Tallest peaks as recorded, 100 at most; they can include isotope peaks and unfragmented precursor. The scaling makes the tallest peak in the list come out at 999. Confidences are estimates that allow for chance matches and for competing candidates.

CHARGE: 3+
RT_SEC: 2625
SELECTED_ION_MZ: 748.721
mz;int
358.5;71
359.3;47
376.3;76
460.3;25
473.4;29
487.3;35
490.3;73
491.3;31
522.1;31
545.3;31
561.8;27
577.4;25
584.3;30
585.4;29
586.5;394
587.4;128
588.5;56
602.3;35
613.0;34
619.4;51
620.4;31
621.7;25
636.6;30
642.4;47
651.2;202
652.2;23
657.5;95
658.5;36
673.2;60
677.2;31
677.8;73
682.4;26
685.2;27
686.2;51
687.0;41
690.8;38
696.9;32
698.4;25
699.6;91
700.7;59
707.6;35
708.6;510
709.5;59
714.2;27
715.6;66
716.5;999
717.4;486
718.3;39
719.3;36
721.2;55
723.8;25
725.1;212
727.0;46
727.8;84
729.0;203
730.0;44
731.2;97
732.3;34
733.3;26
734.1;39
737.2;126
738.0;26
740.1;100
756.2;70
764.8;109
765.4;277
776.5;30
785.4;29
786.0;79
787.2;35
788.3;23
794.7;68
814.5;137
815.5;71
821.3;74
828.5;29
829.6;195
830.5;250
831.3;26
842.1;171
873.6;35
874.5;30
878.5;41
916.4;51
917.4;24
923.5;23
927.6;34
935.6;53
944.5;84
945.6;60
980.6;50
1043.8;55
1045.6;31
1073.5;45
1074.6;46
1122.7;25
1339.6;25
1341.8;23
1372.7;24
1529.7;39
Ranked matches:
1) ETK(+229.16)PEPMEEDLPENK(+229.16) [almost certain]
Modified residues: a TMT 6/10/11-plex tag on K3 and a TMT 6/10/11-plex tag on K15
Molecular formula: C91[13C]8H160N20[15N]2O34S
Source protein: Stress-induced-phosphoprotein 1 (STIP1, P31948)
Identified fragments: {"376.3": "y1", "490.3": "y2", "619.4": "y3", "716.5": "y4", "829.6": "y5", "944.5": "y6", "1073.5": "y7", "814.5": "b5", "586.5": "b8²⁺", "651.2": "b9²⁺", "708.6": "b10²⁺", "764.8": "b11²⁺", "698.4": "y4-H2O", "699.6": "b10-H2O²⁺", "657.5": "a4", "491.3": "y2 M+1", "717.4": "y4 M+1", "815.5": "b5 M+1", "945.6": "y6 M+1"}

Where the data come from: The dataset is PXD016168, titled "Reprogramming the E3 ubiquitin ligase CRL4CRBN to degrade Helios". The biological material was derived from Homo sapiens. Experimental condition: run type: fraction series; strain: Jurkat; material: cells; health: T-cell acute lymphoblastic leukemia cell line; time: 4 hours; tmt channels: vehicle (DMSO) x3, ALV1 1 µM, ALV2 1 µM; fraction: 9. The peptides come from proteins digested with trypsin. Setup: Orbitrap Fusion Lumos, CID. Fragment masses are of low resolution, good to about 0.5 m/z.